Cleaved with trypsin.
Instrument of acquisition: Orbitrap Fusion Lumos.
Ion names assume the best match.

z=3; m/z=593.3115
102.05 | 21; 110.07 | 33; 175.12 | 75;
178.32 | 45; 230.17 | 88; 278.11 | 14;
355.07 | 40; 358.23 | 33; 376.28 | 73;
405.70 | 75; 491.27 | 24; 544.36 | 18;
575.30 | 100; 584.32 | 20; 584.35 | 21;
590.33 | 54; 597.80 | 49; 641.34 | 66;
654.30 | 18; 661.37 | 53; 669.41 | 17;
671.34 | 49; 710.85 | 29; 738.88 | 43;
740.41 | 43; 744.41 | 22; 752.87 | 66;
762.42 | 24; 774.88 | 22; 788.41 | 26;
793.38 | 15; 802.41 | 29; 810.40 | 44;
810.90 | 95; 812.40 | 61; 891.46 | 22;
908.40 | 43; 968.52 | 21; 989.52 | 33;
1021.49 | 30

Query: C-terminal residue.
Arginine (R).

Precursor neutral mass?
1776.913 Da, obtained as 3 × (m/z − 1.00728).

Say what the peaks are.
102.05 immonium E; 175.12 y1+; 230.17 tag ion; 278.11 internal-NY; 358.23 b2+; 405.70 y6++; 584.32 b4+; 597.80 y10++; 641.34 b5+; 654.30 y5+; 671.34 b11++; 710.85 y12++; 740.41 b6+; 752.87 b12++; 793.38 y6-NH3+; 802.41 b13++; 810.40 y6+; 908.40 y7-NH3+; 968.52 b8+; 1021.49 y8-NH3+

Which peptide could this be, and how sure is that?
{"[+229.1629]-GAPEGVIDRCNYVR": "almost certain, 99%"}